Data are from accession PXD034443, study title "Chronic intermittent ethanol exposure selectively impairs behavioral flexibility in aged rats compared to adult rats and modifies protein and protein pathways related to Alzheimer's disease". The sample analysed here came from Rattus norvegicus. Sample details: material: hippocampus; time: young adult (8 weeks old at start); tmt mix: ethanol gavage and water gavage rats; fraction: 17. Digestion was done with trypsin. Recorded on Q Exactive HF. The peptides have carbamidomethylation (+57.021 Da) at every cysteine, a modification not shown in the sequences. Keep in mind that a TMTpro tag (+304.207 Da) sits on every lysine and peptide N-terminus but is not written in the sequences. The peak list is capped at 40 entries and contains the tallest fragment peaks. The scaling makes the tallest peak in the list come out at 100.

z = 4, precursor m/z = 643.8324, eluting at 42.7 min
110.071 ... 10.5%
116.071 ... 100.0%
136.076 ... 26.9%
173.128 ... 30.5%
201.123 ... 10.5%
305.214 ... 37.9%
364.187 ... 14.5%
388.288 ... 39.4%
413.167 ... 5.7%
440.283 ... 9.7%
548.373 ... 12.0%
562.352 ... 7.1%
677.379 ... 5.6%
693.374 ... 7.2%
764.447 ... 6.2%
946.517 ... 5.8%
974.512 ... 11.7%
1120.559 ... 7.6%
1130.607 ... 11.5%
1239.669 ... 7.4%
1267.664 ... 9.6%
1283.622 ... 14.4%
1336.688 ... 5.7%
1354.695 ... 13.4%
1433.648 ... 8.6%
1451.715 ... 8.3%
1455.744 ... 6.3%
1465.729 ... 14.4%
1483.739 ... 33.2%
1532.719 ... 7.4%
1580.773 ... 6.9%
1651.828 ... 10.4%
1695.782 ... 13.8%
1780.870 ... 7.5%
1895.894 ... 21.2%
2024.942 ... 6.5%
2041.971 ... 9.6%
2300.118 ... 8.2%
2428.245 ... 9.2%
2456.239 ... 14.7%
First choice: SLYVAEYHSEPAEDEKP (99%)
Precursor error: +0.6 ppm; Protein: Probable ATP-dependent RNA helicase DDX6 (Ddx6, D3ZD73); Protein positions: 467-483; Measured neutral mass: 2571.300 Da; Residues the ladder does not order: S1-Y7, P11-A12
Annotation:
110.071 immonium H
116.071 y1
136.076 immonium Y
305.214 whole tag
413.167 PAED internal
548.373 y2
562.352 EK internal
677.379 DEK internal
974.512 y6-H2O
1130.607 b7
1239.669 a8
1267.664 b8
1336.688 b9-H2O
1354.695 b9
1455.744 a10
1465.729 b10-H2O
1483.739 b10
1651.828 b12
1780.870 b13
1895.894 b14
2024.942 b15